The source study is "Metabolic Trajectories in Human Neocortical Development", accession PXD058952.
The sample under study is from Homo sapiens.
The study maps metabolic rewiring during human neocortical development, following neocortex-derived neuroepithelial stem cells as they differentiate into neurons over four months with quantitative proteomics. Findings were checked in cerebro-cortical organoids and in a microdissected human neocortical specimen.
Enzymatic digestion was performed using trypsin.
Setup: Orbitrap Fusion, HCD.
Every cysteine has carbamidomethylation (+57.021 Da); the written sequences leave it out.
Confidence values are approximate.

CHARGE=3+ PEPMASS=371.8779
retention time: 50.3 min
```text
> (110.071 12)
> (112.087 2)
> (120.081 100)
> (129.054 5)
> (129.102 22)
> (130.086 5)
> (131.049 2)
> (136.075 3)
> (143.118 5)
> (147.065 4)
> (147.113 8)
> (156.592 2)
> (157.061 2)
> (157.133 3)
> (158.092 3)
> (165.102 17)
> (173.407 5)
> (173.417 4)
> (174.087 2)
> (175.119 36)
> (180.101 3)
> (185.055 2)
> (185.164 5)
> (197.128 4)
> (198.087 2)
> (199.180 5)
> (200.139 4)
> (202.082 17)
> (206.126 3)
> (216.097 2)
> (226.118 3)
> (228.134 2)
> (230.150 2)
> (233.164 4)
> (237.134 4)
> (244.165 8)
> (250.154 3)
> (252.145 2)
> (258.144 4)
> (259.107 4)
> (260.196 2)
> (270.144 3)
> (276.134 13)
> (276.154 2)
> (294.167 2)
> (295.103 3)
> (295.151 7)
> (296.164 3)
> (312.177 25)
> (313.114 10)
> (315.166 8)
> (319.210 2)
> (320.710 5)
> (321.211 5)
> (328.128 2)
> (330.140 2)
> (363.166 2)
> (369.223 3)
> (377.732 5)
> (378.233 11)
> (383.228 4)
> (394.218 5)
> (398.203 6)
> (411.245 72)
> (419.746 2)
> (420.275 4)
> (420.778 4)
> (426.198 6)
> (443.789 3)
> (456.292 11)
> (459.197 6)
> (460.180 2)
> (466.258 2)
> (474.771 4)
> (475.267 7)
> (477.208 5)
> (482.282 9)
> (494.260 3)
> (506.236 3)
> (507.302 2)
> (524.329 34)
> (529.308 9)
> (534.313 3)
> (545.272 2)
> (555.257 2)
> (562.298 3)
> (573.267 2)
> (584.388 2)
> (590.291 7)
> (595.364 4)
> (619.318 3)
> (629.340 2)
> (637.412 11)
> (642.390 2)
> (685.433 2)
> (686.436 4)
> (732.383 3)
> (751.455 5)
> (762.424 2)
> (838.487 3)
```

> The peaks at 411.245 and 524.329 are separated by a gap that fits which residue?
The difference is 113.084, which corresponds to leucine or isoleucine (L/I), residue mass 113.084.

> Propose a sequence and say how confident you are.
FQSNLIVHR (firm, 99%)

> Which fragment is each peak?
110.07 = immonium H; 112.09 = immonium R-NH3; 120.08 = immonium F; 156.59 = y2++; 158.09 = y1-NH3; 174.09 = int(SN-CO); 175.12 = y1; 198.09 = int(QS-H2O); 200.14 = int(NL-CO); 202.08 = int(SN); 206.13 = y3++; 216.10 = int(QS); 228.13 = int(NL); 237.13 = int(VH); 259.11 = b2-NH3; 276.13 = b2; 294.17 = y2-H2O; 295.15 = y2-NH3; 312.18 = y2; 315.17 = int(SNL); 319.21 = y5++; 330.14 = int(QSN); 363.17 = b3; 394.22 = y3-NH3; 411.25 = y3; 419.75 = y7++; 459.20 = b4-H2O; 460.18 = b4-NH3; 474.77 = y8-H2O++; 475.27 = y8-NH3++; 477.21 = b4; 507.30 = y4-NH3; 524.33 = y4; 562.30 = a5; 573.27 = b5-NH3; 590.29 = b5; 637.41 = y5; 751.46 = y6; 838.49 = y7